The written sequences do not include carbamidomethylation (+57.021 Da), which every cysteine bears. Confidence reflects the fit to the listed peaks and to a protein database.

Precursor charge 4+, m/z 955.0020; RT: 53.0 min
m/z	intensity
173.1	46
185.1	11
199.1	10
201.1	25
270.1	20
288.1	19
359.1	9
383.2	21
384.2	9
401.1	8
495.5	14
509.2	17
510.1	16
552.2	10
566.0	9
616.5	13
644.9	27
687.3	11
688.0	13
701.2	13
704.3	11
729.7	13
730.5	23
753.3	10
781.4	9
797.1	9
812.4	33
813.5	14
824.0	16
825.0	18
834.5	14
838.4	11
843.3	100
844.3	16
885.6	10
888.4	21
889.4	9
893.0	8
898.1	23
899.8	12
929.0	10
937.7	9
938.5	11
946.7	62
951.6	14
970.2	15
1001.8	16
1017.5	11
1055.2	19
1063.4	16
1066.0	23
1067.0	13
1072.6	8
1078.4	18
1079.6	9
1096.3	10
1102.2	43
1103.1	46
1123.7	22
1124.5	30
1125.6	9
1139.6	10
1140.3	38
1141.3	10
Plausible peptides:
- SLSLIAAHSHITGLGLDENLQPR(+10.01)PTSEGMVGQLQAR(+10.01) - 99%
Theoretical neutral mass: 3815.9855 Da; Intensity explained: 34%; Bonds covered: 16 of 35; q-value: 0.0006; Protein match: RuvB-like protein 2 (RVB2, Q12464); Residues: 16-51; Observed mass: 3815.979 Da; Residues the ladder does not order: S1-L2, A7-H10, L14-L16, N19-Q21, P22-R23, P24-M29, V30-A35
Identified fragments: a(2)+ (173.1), y(1)+ (185.1), b(2)+ (201.1), b(3)-H2O+ (270.1), b(3)+ (288.1), b(4)-H2O+ (383.2), b(4)+ (401.1), b(11)++ (566.0), b(12)++ (616.5), b(13)++ (644.9), y(7)+ (781.4), b(23)+++ (812.4), y(15)++ (824.0), y(9)-H2O+ (951.6), y(18)++ (1001.8), b(10)+ (1017.5), y(19)++ (1066.0), y(30)+++ (1078.4), y(31)+++ (1102.2), y(20)++ (1123.7)

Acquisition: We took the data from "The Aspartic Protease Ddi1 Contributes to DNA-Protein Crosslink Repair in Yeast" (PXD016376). The sample is from Saccharomyces cerevisiae. Sample details: material: chromatin fraction. The digest was prepared with trypsin. Mass spectrometer: Orbitrap Fusion. Fragmentation method: HCD. Fragment m/z values are accurate only to about 0.5.